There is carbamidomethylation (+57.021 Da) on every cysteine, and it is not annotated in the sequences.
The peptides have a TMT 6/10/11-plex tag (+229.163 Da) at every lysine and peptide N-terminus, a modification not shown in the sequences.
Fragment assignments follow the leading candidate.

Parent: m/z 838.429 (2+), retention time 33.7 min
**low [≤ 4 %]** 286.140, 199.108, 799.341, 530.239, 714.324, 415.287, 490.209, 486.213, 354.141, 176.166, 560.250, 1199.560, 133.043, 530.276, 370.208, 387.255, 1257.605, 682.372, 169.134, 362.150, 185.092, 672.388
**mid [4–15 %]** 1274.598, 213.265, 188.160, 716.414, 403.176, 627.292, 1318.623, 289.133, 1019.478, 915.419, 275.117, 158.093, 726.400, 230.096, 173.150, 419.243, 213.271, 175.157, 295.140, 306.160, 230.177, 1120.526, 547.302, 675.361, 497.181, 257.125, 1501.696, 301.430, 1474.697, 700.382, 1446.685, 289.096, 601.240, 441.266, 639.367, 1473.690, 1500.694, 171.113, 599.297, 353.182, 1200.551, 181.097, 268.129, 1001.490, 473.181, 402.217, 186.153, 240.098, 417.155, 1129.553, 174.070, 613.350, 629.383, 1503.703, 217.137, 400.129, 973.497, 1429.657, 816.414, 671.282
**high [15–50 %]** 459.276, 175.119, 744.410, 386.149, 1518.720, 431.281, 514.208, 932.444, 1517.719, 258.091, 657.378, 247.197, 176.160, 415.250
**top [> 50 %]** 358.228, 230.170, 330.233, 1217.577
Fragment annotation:
358.228: b1
230.170: cleaved tag
330.233: a1
1217.577: y10
459.276: b2
175.119: y1
744.410: b5
386.149: internal PCQ
431.281: a2
514.208: internal PCQQ
932.444: y7
258.091: internal PC
657.378: b4
716.414: a5
627.292: internal PCQQL
1318.623: y11
289.133: y2-NH3
1019.478: y8
915.419: y7-NH3
158.093: y1-NH3
726.400: b5-H2O
230.096: internal PC-CO
419.243: y3
306.160: y2
1120.526: y9
547.302: y4
675.361: y5
257.125: internal QQ
289.096: internal CQ
441.266: b2-H2O
639.367: b4-H2O
171.113: internal TP-CO
1200.551: y10-NH3
181.097: internal TP-H2O
268.129: internal PTS-H2O
1001.490: b7
473.181: internal SPCQ
402.217: y3-NH3
417.155: internal CQQ
1129.553: b8
629.383: a4
973.497: a7
671.282: internal PTSPCQ
286.140: internal PTS
199.108: internal TP
530.239: internal CQQL
1199.560: y10-H2O
133.043: C(cam) immonium
530.276: y4-NH3
370.208: internal QQL
1257.605: b9
185.092: internal SP
Assignment: QTPTSPCQQLMR (firm)
Elemental formula: C66[13C]4H119N20[15N]O22S2
Matched intensity: 71%
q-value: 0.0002
Protein: Rho GTPase-activating protein 39 (Arhgap39, P59281)
Species: Mus musculus
Measured neutral mass: 1674.843 Da
Residues the ladder does not order: P6-C7

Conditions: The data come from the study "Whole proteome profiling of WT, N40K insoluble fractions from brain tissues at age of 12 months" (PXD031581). Sample from Mus musculus. Sample details: run type: fraction series; material: hippocampus; time: 12 months of age; extract: RIPA-insoluble fraction (8 M urea, 2% SDS); tmt mix: wild type and N40K transgenic; fraction: 35. The proteins were cleaved with trypsin. Fragment spectra were generated by HCD and measured on Q Exactive HF.